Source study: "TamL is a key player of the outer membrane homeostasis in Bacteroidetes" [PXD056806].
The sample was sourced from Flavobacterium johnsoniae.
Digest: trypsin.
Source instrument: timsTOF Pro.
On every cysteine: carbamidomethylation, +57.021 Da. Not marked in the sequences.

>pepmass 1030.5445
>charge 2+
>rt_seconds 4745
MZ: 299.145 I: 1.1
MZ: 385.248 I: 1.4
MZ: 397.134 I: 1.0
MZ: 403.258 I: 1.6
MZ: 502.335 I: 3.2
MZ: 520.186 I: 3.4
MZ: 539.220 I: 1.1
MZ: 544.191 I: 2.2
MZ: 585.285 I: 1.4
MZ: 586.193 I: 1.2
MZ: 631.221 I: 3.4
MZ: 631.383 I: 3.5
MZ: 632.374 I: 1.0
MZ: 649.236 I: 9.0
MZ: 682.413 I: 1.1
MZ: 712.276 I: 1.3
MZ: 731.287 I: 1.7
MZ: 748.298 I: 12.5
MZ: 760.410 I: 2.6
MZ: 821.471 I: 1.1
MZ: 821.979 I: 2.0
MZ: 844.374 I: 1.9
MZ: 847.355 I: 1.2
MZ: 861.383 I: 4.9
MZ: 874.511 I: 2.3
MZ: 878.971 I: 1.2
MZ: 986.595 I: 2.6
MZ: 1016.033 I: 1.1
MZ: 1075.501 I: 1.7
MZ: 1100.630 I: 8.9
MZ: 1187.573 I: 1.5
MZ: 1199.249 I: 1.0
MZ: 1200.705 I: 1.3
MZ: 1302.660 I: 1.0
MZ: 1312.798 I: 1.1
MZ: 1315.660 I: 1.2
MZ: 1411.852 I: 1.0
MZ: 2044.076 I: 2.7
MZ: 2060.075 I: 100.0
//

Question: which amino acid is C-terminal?
Residue: lysine (K).

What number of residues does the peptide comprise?
18 residues.

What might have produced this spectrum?
#1 SDTDTEVLVNLIEEVQKK (99%)

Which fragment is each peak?
403.258 y3, 502.335 y4, 631.383 y5, 760.410 y6, 986.595 y8, 1100.630 y9, 1312.798 y11, 1411.852 y12, 821.471 y14++, 878.971 y15++, 520.186 b5, 649.236 b6, 748.298 b7, 861.383 b8, 1187.573 b11, 631.221 b6-H2O, 2060.075 p, 821.979 y14++ 13C

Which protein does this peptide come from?
Glutamine--fructose-6-phosphate aminotransferase [isomerizing] (glmS, A0A1M5R4V5), residues 124 to 141.

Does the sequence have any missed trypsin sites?
The count is 1, after K17.

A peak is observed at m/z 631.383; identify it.
The annotation at m/z 631.383 is y5, which stands for the last 5 residues (EVQKK), charge 1+.

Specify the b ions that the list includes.
b5, b6, b7, b8 and b11.